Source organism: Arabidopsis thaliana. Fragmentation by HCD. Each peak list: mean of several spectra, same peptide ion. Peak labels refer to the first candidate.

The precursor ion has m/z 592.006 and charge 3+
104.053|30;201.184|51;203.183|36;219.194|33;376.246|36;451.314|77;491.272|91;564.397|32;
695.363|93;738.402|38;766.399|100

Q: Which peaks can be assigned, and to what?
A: [(451.314, "y1 +K(+304.21)"), (564.397, "y2 +L"), (376.246, "b1 +(+304.21)-A"), (491.272, "b2 +D"), (695.363, "b4 +FG"), (766.399, "b5 +A"), (738.402, "a5"), (104.053, "imm(M)")]

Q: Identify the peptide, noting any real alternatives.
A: (+304.21)-ADFGAVMDVLK(+304.21), 99%

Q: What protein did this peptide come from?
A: Threonine synthase 1, chloroplastic (TS1, Q9S7B5), residues 506 to 516.

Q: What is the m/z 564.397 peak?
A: The ion y2 accounts for m/z 564.397: the last 2 residues (LK), charge 1+.

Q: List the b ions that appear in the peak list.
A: b1, b2, b4 and b5.

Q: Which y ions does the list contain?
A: y1 and y2.